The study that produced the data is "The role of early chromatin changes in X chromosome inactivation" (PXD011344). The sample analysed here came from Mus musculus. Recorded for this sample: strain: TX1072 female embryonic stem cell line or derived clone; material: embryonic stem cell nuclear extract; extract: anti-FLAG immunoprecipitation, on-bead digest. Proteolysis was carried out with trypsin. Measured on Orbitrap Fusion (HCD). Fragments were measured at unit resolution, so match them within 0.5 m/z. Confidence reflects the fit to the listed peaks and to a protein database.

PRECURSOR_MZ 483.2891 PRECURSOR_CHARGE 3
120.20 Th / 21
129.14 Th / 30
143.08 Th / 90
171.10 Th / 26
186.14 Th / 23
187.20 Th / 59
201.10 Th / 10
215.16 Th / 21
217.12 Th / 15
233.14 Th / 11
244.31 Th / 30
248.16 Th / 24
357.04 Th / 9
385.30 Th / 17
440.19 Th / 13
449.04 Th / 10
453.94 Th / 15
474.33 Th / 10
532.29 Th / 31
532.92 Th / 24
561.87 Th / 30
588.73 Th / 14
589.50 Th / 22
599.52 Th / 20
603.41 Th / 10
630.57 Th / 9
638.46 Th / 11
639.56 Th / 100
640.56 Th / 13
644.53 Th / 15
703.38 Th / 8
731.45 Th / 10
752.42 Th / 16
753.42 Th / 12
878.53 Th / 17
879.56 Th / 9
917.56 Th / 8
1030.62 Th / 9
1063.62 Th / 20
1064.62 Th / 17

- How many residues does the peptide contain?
  13 residues in total.

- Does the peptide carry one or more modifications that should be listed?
  No, nothing to report.

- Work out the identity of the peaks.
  {"imm(F)": 120.20, "y(1)-H2O+": 129.14, "a(2)+": 143.08, "b(2)+": 171.10, "a(3)+ or y(6)+++": 244.31, "y(2)+": 248.16, "b(4)+": 385.30, "y(7)++": 440.19, "y(4)+": 474.33, "y(9)++": 532.29, "y(10)++": 588.73, "y(5)+": 603.41, "y(11)-H2O++": 630.57, "y(11)++": 639.56, "y(6)+": 731.45, "y(7)+": 878.53, "y(7)+ isotope": 879.56, "y(9)+": 1063.62, "y(9)+ isotope": 1064.62}

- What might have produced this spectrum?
  AVTLGQFKELLTK (confidence 0.99)